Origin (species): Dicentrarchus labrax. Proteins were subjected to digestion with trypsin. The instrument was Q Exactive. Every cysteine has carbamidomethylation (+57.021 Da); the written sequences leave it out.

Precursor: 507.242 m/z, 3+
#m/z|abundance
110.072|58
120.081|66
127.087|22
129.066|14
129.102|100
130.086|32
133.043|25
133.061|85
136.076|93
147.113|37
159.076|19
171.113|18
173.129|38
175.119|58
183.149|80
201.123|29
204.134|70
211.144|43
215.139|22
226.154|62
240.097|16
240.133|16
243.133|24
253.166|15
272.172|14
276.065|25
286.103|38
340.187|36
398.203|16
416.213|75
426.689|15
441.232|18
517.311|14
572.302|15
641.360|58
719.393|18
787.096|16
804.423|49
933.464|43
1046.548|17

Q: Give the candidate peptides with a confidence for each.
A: {"DCTPIEYPKPDGK": "99%"}

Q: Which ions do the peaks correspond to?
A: 147.113 [y1] | 204.134 [y2] | 416.213 [y4] | 641.360 [y6] | 804.423 [y7] | 933.464 [y8] | 1046.548 [y9] | 572.302 [y10++] | 276.065 [b2] | 129.102 [y1-H2O] | 130.086 [y1-NH3] | 398.203 [y4-H2O] | 340.187 [int(PIE)] | 441.232 [int(TPIE)] | 133.043 [imm(C(cam))] | 136.076 [imm(Y)]

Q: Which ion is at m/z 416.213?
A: m/z 416.213 represents y4, namely the last 4 residues (PDGK), charge 1+.

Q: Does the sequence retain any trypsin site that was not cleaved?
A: No missed cleavages.

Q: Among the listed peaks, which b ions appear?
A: b2.

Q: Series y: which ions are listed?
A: y1, y2, y4, y6, y7, y8, y9 and y10.